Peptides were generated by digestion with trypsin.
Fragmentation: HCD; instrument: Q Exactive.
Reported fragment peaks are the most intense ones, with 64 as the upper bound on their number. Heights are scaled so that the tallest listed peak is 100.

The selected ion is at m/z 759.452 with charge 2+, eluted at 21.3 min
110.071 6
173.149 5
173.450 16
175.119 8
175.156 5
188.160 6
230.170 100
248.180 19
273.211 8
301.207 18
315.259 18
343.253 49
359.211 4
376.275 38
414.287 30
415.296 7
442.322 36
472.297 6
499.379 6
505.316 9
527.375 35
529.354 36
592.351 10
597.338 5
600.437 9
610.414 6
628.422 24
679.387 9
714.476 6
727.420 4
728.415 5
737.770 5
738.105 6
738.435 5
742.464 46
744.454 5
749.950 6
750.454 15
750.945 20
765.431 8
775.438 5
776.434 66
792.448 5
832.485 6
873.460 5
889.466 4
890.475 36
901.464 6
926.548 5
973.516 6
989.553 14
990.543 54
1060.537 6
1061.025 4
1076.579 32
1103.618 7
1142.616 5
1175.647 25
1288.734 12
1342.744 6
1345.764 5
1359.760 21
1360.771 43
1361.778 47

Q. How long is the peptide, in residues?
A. 10 amino acid residues.

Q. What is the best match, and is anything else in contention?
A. (tmt)-LVSVNPSSEK(tmt) [0.99]

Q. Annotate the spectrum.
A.
ion	m/z
y1	376.28
y2	505.32
y3	592.35
y4	679.39
y5	776.43
y6	890.48
y7	989.55
y8	1076.58
y9	1175.65
b1	343.25
b2	442.32
b3	529.35
b4	628.42
b5	742.46
b7	926.55
b9	1142.62
b4-H2O	610.41
a1	315.26
intact tag	230.17